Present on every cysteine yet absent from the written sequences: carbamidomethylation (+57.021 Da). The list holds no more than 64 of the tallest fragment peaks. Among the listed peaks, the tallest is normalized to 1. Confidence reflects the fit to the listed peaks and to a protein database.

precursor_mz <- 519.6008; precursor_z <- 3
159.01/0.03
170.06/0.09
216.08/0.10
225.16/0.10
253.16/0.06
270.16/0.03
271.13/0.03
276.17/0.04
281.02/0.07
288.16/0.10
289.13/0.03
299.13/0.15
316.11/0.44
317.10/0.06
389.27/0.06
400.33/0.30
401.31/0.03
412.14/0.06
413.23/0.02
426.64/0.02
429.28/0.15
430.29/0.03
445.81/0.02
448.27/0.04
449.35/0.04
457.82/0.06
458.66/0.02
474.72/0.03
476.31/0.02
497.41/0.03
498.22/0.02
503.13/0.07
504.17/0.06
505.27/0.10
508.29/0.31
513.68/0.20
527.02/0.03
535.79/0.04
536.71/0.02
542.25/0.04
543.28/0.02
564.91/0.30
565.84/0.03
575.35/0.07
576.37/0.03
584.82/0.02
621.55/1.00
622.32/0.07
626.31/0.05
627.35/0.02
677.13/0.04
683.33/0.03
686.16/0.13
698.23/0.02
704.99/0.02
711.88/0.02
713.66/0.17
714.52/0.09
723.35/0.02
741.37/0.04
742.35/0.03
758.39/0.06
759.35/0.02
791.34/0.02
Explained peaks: 276.17 y_2 | 389.27 y_3 | 575.35 y_4 | 400.33 y_6++ | 508.29 y_8++ | 564.91 y_9++ | 621.55 y_10++ | 686.16 y_11++ | 316.11 b_2 | 429.28 b_3 | 542.25 b_4 | 758.39 b_6 | 288.16 a_2 or y_4++ | 513.68 parent-H2O+++ | 430.29 b_3 isotope | 576.37 y_4 isotope | 759.35 b_6 isotope
Possible peptides:
#1 WELITDSHWITR: secure
Modifications: none | Chemical formula: C72H105N19O20 | Calculated monoisotopic mass: 1555.7783 Da | Explained intensity: 60% | Backbone bonds with an ion: 8 of 11 | Precursor neutral mass: 1555.781 Da | Order not fixed by the main ion series: T5-D6, S7-H8, T11-R12

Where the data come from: Organism(s): Cutibacterium granulosum DSM 20700. The proteins underwent trypsin digestion. Spectra were recorded on Orbitrap Fusion Lumos using CID fragmentation. Fragment m/z values are accurate only to about 0.5.